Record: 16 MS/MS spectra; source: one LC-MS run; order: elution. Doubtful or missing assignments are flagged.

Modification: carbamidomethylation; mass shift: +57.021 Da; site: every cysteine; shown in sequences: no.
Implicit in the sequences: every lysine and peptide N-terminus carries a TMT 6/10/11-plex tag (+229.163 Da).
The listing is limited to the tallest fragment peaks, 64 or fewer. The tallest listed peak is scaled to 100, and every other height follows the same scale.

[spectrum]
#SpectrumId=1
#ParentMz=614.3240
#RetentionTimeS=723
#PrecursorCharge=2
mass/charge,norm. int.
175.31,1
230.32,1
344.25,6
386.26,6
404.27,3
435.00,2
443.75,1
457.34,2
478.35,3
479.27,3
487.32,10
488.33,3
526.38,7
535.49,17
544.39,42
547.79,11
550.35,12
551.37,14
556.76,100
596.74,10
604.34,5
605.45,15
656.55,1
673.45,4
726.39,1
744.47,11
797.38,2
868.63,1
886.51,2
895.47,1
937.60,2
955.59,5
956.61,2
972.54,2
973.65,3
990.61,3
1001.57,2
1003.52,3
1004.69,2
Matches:
- RAS[Phospho]SIAASR, probability 95%
Share of listed intensity explained: 19% | Bonds covered: 4 of 8 | Neutral mass: 1226.633 Da
Ion assignments: 404.27 y4 | 457.34 b2 | 478.35 b8-H3PO4++ | 526.38 b3-H3PO4 | 604.34 y6 | 605.45 p-H2O++ | 673.45 y7-H3PO4 | 726.39 b5-H3PO4 | 744.47 y8-H3PO4 | 797.38 b6-H3PO4 | 868.63 b7-H3PO4 | 895.47 b6 | 955.59 b8-H3PO4 | 956.61 b8-H3PO4 isotope

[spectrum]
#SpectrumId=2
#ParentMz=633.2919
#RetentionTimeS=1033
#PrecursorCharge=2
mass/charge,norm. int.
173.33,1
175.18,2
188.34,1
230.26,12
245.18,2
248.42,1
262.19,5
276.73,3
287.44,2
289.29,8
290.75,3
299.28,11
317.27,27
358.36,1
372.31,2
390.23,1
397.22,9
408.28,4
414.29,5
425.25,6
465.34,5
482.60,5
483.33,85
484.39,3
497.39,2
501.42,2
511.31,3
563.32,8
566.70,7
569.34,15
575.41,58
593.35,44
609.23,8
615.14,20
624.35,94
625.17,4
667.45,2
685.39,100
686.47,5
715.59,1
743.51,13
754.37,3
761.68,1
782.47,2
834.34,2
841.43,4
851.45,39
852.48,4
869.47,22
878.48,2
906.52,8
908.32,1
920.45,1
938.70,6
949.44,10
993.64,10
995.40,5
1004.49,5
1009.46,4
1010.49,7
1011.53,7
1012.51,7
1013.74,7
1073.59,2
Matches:
- SPS[Phospho]PYYSR, probability 95%
Share of listed intensity explained: 61% | Bonds covered: 6 of 7 | Neutral mass: 1264.569 Da
Ion assignments: 175.18 y1 | 245.18 y2-NH3 | 262.19 y2 | 289.29 a1 | 317.27 b1 | 397.22 b2-NH3 | 408.28 y3-NH3 | 414.29 b2 | 425.25 y3 | 483.33 b3-H3PO4 | 484.39 b3-H3PO4 isotope | 563.32 b3-H2O | 624.35 p-H2O++ | 667.45 y5-H2O | 685.39 y5 | 686.47 y5 isotope | 743.51 b5-H3PO4 | 754.37 y6-H3PO4 | 834.34 y6-H2O | 841.43 b5 | 851.45 y7-H3PO4 | 906.52 b6-H3PO4 | 949.44 y7 | 993.64 b7-H3PO4 | 1004.49 b6 | 1073.59 b7-H2O

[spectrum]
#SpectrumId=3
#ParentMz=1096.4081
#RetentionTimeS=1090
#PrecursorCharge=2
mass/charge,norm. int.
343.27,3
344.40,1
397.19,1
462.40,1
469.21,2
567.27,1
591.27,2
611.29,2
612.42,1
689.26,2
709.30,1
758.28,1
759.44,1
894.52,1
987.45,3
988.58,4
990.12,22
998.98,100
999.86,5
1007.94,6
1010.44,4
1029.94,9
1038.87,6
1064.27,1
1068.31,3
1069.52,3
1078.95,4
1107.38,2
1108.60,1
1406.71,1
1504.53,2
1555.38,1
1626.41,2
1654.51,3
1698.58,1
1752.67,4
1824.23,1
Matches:
- S[Phospho]YESSEDCSEAAGS[Phospho]PAR, probability 90%
Share of listed intensity explained: 14% | Bonds covered: 6 of 16 | Neutral mass: 2190.802 Da
Ion assignments: 343.27 y3 | 397.19 b1 | 462.40 b2-H3PO4 | 469.21 y5-H3PO4 | 567.27 y5 | 591.27 b3-H3PO4 | 611.29 y7-H3PO4 | 612.42 y7-H3PO4 isotope | 689.26 b3 | 709.30 y7 | 758.28 b4-H2O | 894.52 b6-H3PO4 | 987.45 y10-H3PO4 | 1068.31 y10-NH3 | 1107.38 b7 | 1654.51 a13

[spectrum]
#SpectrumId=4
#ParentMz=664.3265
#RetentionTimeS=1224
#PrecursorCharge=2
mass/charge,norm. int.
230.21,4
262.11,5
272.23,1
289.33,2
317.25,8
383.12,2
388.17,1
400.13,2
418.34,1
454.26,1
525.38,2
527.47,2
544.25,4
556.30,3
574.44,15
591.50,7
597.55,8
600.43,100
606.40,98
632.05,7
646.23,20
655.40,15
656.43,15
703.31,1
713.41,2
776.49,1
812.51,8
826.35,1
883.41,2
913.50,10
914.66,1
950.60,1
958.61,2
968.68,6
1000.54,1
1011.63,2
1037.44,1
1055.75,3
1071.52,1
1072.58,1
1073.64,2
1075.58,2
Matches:
- SPLEGVSS[Phospho]SR, probability 55%
- SPLEGVS[Phospho]SSR, probability 35%
Same sequence; the site is what is uncertain.
Neutral mass: 1326.638 Da
Ion assignments (first sequence): 262.11 y2 | 289.33 a1 | 317.25 b1 | 418.34 y4-H3PO4 | 527.47 b3 | 574.44 y6-H3PO4 | 655.40 p-H2O++ | 656.43 b4 | 703.31 y7-H3PO4 | 713.41 b5 | 812.51 b6 | 913.50 y9-H3PO4 | 914.66 y9-H3PO4 isotope | 968.68 b8-H3PO4 | 1055.75 b9-H3PO4

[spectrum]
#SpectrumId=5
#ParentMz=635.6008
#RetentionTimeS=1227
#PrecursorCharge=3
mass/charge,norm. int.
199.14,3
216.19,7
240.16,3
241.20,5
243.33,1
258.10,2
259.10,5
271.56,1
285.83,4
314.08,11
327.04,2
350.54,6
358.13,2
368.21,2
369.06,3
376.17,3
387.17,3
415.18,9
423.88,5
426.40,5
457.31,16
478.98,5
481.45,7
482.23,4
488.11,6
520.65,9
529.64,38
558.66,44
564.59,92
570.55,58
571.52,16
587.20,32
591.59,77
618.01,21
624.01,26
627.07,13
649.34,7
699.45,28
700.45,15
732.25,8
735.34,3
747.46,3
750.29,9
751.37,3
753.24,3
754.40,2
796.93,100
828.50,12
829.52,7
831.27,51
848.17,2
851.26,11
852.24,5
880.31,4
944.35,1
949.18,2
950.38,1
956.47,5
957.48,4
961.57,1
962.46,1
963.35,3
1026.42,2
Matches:
- QVIEEQTTS[Phospho]HES[Phospho]Q, probability 65%
- QVIEEQTT[Phospho]SHES[Phospho]Q, probability 30%
Same sequence; the site is what is uncertain.
Neutral mass: 1903.781 Da
Ion assignments (first sequence): 216.19 y2-H3PO4 | 314.08 y2 | 358.13 b1 | 426.40 y7-H3PO4++ | 457.31 b2 | 478.98 b6++ | 529.64 b7++ | 570.55 b3 or b8-H2O++ | 649.34 y5-H3PO4 | 699.45 b4 | 700.45 b4 isotope | 747.46 b11-H3PO4++ | 750.29 y6-H3PO4 | 751.37 y6-H3PO4 isotope | 828.50 b5 | 829.52 b5 isotope | 848.17 y6 | 851.26 y7-H3PO4 | 852.24 y7-H3PO4 isotope | 956.47 b6 | 957.48 b6 isotope

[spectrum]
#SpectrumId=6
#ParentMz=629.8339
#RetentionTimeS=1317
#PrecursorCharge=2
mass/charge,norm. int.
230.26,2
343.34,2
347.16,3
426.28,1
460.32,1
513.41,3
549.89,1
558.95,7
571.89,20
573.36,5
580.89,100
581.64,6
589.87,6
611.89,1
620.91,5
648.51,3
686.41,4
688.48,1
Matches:
- LTS[Phospho]TSAITR, probability 50%
- LT[Phospho]STSAITR, probability 35%
Same sequence; the site is what is uncertain.
Neutral mass: 1257.653 Da
Ion assignments (first sequence): 513.41 b3-H3PO4 | 580.89 p-H3PO4++ | 620.91 p-H2O++ | 648.51 y6

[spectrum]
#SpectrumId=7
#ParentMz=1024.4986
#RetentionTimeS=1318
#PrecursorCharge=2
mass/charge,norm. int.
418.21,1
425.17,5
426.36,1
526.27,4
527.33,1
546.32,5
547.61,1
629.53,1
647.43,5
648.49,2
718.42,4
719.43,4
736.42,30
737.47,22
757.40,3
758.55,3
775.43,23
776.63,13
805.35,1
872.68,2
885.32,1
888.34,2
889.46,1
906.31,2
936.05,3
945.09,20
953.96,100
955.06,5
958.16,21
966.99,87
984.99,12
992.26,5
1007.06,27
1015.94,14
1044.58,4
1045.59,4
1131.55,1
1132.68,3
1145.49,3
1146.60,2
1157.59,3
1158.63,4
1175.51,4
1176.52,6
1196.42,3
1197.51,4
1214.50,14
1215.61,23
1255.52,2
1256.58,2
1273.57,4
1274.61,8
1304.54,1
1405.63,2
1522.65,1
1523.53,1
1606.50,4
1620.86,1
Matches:
- TSQTQPTATS[Phospho]PLTSYR, probability 99%
Share of listed intensity explained: 26% | Bonds covered: 9 of 15 | Neutral mass: 2046.983 Da
Ion assignments: 425.17 y3 | 426.36 y3 isotope | 526.27 y4 | 527.33 y4 isotope | 546.32 b3 | 647.43 b4 | 648.49 b4 isotope | 718.42 y6-H2O | 736.42 y6 | 757.40 b5-H2O | 775.43 b5 | 776.63 b5 isotope | 805.35 y7-H3PO4 | 1044.58 b8 | 1145.49 b9 | 1146.60 b9 isotope | 1158.63 y10-H2O | 1175.51 y11-H3PO4 | 1176.52 y10 | 1214.50 b10-H3PO4 | 1256.58 y11-NH3 | 1273.57 y11

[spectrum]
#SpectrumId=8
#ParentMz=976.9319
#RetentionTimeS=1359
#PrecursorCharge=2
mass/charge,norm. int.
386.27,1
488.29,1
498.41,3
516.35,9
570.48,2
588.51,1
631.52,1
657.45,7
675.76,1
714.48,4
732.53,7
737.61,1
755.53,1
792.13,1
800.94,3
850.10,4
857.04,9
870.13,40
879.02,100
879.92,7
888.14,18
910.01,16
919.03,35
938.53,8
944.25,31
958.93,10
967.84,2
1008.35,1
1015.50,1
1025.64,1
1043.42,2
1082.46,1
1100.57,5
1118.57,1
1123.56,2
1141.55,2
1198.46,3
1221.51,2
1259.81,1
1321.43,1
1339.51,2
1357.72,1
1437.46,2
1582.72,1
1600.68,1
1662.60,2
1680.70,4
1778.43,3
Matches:
- RTTS[Phospho]PS[Phospho]SDTDLLDR, probability 45%
- RTTS[Phospho]PSS[Phospho]DTDLLDR, probability 35%
Same sequence; the site is what is uncertain.
Neutral mass: 1951.849 Da
Ion assignments (first sequence): 498.41 y4-H2O | 516.35 y4 | 657.45 b4-H3PO4 | 714.48 y6-H2O | 732.53 y6 | 967.84 p-H2O++ | 1008.35 b7-H3PO4 | 1100.57 y10-H3PO4 | 1123.56 b8-H3PO4 | 1198.46 y10 | 1221.51 b8 | 1339.51 b10-H3PO4 | 1437.46 b10 | 1680.70 b13-H3PO4

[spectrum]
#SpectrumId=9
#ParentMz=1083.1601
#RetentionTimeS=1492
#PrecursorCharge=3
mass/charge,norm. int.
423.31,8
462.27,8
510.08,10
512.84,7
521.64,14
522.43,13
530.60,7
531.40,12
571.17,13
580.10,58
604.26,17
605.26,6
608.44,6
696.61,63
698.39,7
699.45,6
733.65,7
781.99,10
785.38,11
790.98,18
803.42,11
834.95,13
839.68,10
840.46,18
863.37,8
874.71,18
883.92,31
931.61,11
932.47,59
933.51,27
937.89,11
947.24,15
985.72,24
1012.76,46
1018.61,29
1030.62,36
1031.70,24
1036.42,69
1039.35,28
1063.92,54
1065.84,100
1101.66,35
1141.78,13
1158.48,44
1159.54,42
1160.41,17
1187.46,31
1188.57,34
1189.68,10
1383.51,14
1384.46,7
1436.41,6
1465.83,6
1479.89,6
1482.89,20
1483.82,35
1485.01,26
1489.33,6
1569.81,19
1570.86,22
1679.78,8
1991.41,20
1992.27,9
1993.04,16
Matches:
- TSADAQEPASPVVSPQQS[Phospho]PPTS[Phospho]PHTWR, probability 80%
- TSADAQEPASPVVSPQQSPPT[Phospho]S[Phospho]PHTWR, probability 10%
Same sequence; the site is what is uncertain.
Neutral mass: 3246.458 Da
Ion assignments (first sequence): 423.31 y6-H2O++ | 462.27 y3 | 530.60 y9-H3PO4++ | 531.40 y8++ | 580.10 y9++ | 604.26 b4 | 605.26 b4 isotope | 696.61 y5 | 785.38 b14++ or b6-H2O | 790.98 y13-H3PO4++ | 803.42 b6 | 839.68 y13++ | 863.37 y6 | 932.47 b7 | 933.51 b7 isotope | 947.24 y7-NH3 | 1030.62 y17++ | 1036.42 b18-H2O++ | 1158.48 y9 | 1187.46 b10 | 1383.51 b12 | 1384.46 b12 isotope | 1436.41 y11-NH3 | 1465.83 b13-NH3 | 1482.89 b13 | 1483.82 y12-H3PO4 | 1485.01 y12-H3PO4 isotope | 1569.81 b14 | 1570.86 b14 isotope

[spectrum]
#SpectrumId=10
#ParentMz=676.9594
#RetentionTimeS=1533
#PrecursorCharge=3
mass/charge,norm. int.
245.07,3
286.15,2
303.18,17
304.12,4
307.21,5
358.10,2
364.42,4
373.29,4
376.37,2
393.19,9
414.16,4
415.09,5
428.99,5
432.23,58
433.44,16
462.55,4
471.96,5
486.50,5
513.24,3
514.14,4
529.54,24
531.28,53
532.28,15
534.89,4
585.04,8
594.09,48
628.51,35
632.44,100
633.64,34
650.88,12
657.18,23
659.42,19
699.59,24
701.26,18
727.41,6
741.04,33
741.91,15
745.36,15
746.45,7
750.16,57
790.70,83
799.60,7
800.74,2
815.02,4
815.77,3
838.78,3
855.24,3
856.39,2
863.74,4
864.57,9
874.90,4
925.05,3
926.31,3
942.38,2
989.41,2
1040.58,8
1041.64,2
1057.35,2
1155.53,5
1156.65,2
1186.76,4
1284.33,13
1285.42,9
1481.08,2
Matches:
- YYS[Phospho]DSDDELTVEQR, probability 75%
- YYSDS[Phospho]DDELTVEQR, probability 20%
Same sequence; the site is what is uncertain.
Neutral mass: 2027.856 Da
Ion assignments (first sequence): 303.18 y2 | 373.29 y6++ | 393.19 b1 | 415.09 y3-NH3 | 432.23 y3 | 513.24 y4-H2O | 529.54 b7-H3PO4++ | 531.28 y4 | 532.28 y4 isotope | 594.09 b8-H3PO4++ | 632.44 y5 | 633.64 y5 isotope | 699.59 b9++ | 701.26 b10-H3PO4++ | 727.41 y6-H2O | 741.04 b10-H2O++ | 745.36 y6 | 746.45 y6 isotope | 750.16 b10++ or b11-H3PO4++ | 815.02 b12-H3PO4++ | 942.38 b6-H3PO4 | 989.41 y8 | 1057.35 b7-H3PO4 | 1155.53 b7 | 1156.65 b7 isotope | 1284.33 b8 | 1285.42 b8 isotope

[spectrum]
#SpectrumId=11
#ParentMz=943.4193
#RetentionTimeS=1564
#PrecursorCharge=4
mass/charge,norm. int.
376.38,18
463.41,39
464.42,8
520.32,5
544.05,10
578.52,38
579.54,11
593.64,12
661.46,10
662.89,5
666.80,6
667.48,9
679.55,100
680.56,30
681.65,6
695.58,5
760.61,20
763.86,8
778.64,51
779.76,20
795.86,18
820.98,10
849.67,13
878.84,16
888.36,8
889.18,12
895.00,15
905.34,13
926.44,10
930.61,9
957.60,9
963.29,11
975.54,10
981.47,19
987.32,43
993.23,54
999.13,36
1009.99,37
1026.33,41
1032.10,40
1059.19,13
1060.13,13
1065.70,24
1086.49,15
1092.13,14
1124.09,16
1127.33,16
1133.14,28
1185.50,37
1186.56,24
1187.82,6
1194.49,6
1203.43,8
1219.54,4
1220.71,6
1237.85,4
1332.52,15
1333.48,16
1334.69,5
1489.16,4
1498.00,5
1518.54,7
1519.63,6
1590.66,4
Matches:
- TTS[Phospho]EDNEVFGEADANQNNGTSSQDTAVTDSK, probability 55%
- TT[Phospho]SEDNEVFGEADANQNNGTSSQDTAVTDSK, probability 15%
- T[Phospho]TSEDNEVFGEADANQNNGTSSQDTAVTDSK, probability 15%
Same sequence; the site is what is uncertain.
Neutral mass: 3769.648 Da
Ion assignments (first sequence): 376.38 y1 | 463.41 y2 | 464.42 y2 isotope | 544.05 b7++ | 578.52 y3 | 579.54 y3 isotope | 593.64 b8++ | 661.46 y4-H2O | 679.55 y4 | 680.56 y4 isotope | 695.58 b10++ | 760.61 y5-H2O | 778.64 y5 | 779.76 y5 isotope | 849.67 y6 | 957.60 b6 | 1065.70 y8 | 1086.49 b7 | 1127.33 y20++ | 1185.50 b8 | 1186.56 b8 isotope | 1332.52 b9 | 1333.48 b9 isotope | 1498.00 b27-H3PO4++ | 1518.54 b11 | 1519.63 b11 isotope

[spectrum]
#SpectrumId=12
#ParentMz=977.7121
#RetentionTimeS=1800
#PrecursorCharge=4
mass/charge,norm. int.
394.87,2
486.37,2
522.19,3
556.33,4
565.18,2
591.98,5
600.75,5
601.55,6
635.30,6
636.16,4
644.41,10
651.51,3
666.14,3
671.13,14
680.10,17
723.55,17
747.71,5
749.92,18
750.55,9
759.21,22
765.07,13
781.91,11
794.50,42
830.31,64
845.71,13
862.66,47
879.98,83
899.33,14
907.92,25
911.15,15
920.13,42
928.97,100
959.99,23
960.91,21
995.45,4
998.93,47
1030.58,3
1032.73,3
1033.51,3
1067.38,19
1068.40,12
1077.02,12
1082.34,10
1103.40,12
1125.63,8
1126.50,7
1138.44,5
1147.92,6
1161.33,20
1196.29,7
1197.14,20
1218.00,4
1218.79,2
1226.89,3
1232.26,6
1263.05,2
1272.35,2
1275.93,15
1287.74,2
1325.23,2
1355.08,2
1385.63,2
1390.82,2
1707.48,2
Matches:
- RSTAPSAAASASASAAASS[Phospho]PAGGGAEALELLEHCGVCR, probability 95%
Share of listed intensity explained: 38% | Bonds covered: 13 of 37 | Neutral mass: 3906.819 Da
Ion assignments: 394.87 y6++ | 556.33 b3-H2O | 600.75 b11++ | 644.41 b12++ | 651.51 y5 | 666.14 y19+++ | 680.10 b13++ | 723.55 b14++ | 759.21 b15++ | 794.50 b16++ | 830.31 b17++ | 899.33 y7-H2O | 907.92 b19-H3PO4++ | 998.93 y19++ | 1030.58 y8 | 1082.34 y20++ | 1125.63 y21++ | 1147.92 y23-H3PO4++ | 1161.33 y22++ | 1232.26 y24++ | 1275.93 y25++ | 1287.74 b12 | 1385.63 y11 | 1390.82 b30-H3PO4++

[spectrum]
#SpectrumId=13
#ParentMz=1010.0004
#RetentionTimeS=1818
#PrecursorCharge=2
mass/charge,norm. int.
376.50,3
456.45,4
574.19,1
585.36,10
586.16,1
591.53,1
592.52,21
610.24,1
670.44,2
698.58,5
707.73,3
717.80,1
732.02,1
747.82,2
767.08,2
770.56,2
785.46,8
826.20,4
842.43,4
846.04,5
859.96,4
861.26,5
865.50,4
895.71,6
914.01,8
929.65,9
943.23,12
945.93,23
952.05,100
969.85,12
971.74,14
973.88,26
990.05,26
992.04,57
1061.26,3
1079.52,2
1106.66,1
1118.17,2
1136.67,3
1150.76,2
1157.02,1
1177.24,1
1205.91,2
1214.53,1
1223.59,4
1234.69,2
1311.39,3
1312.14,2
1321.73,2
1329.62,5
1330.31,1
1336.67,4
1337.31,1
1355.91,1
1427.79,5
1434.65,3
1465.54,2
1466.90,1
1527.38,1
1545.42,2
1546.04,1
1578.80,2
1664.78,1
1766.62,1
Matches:
- ILELSGSSS[Phospho]EDSEK, probability 45%
- ILELSGSS[Phospho]SEDSEK, probability 45%
Same sequence; the site is what is uncertain.
Neutral mass: 2017.986 Da
Ion assignments (first sequence): 376.50 y1 | 456.45 b2 | 585.36 b3 | 592.52 y3 | 670.44 a4 | 698.58 b4 | 785.46 b5 | 842.43 b6 | 929.65 b7 | 1079.52 y8-H3PO4 | 1136.67 y9-H3PO4 | 1223.59 y10-H3PO4 | 1329.62 b11-H3PO4 | 1336.67 y11-H3PO4 | 1427.79 b11 | 1434.65 y11 | 1465.54 y12-H3PO4 | 1578.80 y13-H3PO4

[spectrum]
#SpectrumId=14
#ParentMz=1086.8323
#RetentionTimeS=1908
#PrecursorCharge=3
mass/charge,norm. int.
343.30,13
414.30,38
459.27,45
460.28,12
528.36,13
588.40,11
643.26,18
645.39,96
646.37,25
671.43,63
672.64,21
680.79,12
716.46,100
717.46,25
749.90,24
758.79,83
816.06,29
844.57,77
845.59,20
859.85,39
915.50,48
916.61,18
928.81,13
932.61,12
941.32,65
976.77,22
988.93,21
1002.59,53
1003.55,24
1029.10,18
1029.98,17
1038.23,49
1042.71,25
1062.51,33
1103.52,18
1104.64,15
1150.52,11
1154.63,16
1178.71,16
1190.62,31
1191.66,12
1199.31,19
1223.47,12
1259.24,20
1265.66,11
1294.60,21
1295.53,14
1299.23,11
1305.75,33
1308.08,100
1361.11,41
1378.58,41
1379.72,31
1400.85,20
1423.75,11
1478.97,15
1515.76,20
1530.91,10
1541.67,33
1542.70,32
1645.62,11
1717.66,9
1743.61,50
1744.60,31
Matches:
- IAPCPS[Phospho]QDSLYSDPLDSTSAQAGEGVQR, probability 80%
- IAPCPSQDS[Phospho]LYSDPLDSTSAQAGEGVQR, probability 20%
Same sequence; the site is what is uncertain.
Neutral mass: 3257.475 Da
Ion assignments (first sequence): 343.30 b1 | 414.30 b2 | 459.27 y4 | 460.28 y4 isotope | 588.40 y5 | 645.39 y6 | 646.37 y6 isotope | 671.43 b4 | 716.46 y7 | 717.46 y7 isotope | 758.79 y15++ | 816.06 y16++ | 844.57 y8 | 845.59 y8 isotope | 859.85 y17++ | 915.50 y9 | 916.61 y9 isotope | 928.81 b15-H3PO4++ | 941.32 y18++ | 1002.59 y10 | 1003.55 y10 isotope | 1103.52 y11 | 1104.64 y11 isotope | 1150.52 a8 | 1190.62 y12 | 1191.66 y12 isotope | 1199.31 b20-H2O++ | 1265.66 b9 | 1294.60 y24++ | 1305.75 y13 | 1308.08 b22++ | 1378.58 b10 | 1379.72 b10 isotope | 1400.85 b24++ | 1478.97 b26++ | 1515.76 y15 | 1541.67 b11

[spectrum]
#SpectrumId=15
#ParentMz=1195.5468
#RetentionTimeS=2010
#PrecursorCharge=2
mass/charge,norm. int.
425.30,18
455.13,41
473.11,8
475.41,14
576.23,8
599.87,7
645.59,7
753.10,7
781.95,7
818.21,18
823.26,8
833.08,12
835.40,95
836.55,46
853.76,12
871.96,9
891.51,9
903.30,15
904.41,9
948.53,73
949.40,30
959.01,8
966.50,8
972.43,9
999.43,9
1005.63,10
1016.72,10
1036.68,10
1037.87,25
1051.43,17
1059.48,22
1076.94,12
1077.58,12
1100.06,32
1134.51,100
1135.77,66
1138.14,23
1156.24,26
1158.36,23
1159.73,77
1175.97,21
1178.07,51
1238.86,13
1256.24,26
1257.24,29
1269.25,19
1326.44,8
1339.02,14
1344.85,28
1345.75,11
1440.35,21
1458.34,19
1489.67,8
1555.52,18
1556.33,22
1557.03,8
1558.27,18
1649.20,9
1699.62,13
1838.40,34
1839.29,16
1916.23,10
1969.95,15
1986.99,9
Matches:
- SSATSGDIWPGLS[Phospho]AYDNSPR, probability 70%
- SSATSGDIWPGLSAYDNS[Phospho]PR, probability 30%
Same sequence; the site is what is uncertain.
Neutral mass: 2389.079 Da
Ion assignments (first sequence): 455.13 y4-H2O | 473.11 y4 | 475.41 b3 | 576.23 b4 | 835.40 b7 | 836.55 b7 isotope | 891.51 y8-H3PO4 | 948.53 b8 | 949.40 b8 isotope | 972.43 y8-NH3 | 1134.51 b9 | 1158.36 y11-H3PO4 | 1159.73 y10 | 1555.52 y13 | 1556.33 y13 isotope | 1986.99 y18

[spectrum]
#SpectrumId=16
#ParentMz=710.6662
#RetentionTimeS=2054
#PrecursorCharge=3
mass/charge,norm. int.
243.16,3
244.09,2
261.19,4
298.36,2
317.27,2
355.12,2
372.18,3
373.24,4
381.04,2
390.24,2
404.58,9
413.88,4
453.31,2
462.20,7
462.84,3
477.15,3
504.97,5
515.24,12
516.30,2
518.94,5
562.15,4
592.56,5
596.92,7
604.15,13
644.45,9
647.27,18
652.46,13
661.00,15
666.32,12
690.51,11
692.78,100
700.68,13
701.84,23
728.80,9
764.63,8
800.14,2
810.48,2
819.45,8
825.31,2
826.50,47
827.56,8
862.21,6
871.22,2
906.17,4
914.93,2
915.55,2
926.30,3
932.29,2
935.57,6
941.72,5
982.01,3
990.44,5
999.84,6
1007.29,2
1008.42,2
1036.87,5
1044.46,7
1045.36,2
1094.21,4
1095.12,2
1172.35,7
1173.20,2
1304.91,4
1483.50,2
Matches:
- SPTPTLPLSTS[Phospho]SFDEQN, probability 75%
- SPTPTLPLSTSS[Phospho]FDEQN, probability 20%
Same sequence; the site is what is uncertain.
Neutral mass: 2128.977 Da
Ion assignments (first sequence): 243.16 y2-H2O | 261.19 y2 | 317.27 b1 | 372.18 y3-H2O | 373.24 y3-NH3 | 390.24 y3 | 515.24 b3 | 516.30 b3 isotope | 518.94 b8++ | 604.15 b10-H2O++ | 647.27 b11-H3PO4++ | 652.46 y5 | 764.63 b13-H3PO4++ | 826.50 b6 | 827.56 b6 isotope | 862.21 b14-H2O++ | 935.57 b15++ | 999.84 b16++ | 1007.29 y8 | 1008.42 y8 isotope | 1036.87 b8

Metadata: The specimen is from Homo sapiens. Sample conditions: strain: ALL-5 primary acute lymphoblastic leukemia cells; material: cells (G1 phase, elutriated); health: acute lymphoblastic leukemia; medium: Iscove's Modified Dulbecco's Medium with supplements; extract: phosphopeptide enriched (TiO2 and Fe-NTA). Enzymatic digestion was performed using trypsin. The instrument used was Orbitrap Fusion Lumos. Fragments were measured at unit resolution, so match them within 0.5 m/z.